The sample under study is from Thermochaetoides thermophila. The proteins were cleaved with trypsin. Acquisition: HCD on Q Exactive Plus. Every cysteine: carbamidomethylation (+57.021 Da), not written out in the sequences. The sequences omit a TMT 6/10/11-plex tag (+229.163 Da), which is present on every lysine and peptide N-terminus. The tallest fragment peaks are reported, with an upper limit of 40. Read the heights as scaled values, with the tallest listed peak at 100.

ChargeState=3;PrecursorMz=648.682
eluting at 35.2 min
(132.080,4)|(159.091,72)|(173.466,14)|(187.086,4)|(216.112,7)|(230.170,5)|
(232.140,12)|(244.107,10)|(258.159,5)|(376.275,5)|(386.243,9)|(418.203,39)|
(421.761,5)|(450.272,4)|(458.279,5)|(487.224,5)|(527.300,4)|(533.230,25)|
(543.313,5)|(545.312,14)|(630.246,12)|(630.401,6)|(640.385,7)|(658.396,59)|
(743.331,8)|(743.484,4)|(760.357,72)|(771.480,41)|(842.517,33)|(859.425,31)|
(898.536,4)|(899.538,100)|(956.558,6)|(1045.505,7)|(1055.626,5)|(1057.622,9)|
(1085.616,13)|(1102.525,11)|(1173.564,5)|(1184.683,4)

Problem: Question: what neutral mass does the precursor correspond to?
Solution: It is 1943.024 Da, since (m/z − 1.00728) × 3 gives that value.

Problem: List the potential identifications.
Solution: DLSLLAGWVLNN(+0.98)GEGR, 0.99

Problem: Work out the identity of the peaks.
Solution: {"imm. W": 159.091, "int(GW-CO)": 216.112, "tag ion": 230.170, "y2": 232.140, "int(GW)": 244.107, "y4": 418.203, "b2": 458.279, "b3-H2O": 527.300, "y5": 533.230, "b3": 545.312, "y6-NH3": 630.246, "a4": 630.401, "b4-H2O": 640.385, "b4": 658.396, "y7-NH3": 743.331, "a5": 743.484, "y7": 760.357, "b5": 771.480, "b6": 842.517, "y8": 859.425, "b7": 899.538, "y9": 1045.505, "a8": 1057.622, "b8": 1085.616, "y10": 1102.525, "y11": 1173.564, "b9": 1184.683}

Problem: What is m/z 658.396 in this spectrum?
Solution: The peak at m/z 658.396 is the ion b4, which here means the first 4 residues (DLSL), charge 1+.

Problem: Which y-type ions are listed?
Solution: y2, y4, y5, y7, y8, y9, y10 and y11.

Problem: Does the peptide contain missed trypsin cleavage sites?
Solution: Zero missed sites.

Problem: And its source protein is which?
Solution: Amidohydrolase-related domain-containing protein (CTHT_0019320, G0S318, Chaetomium thermophilum), residues 910 to 925.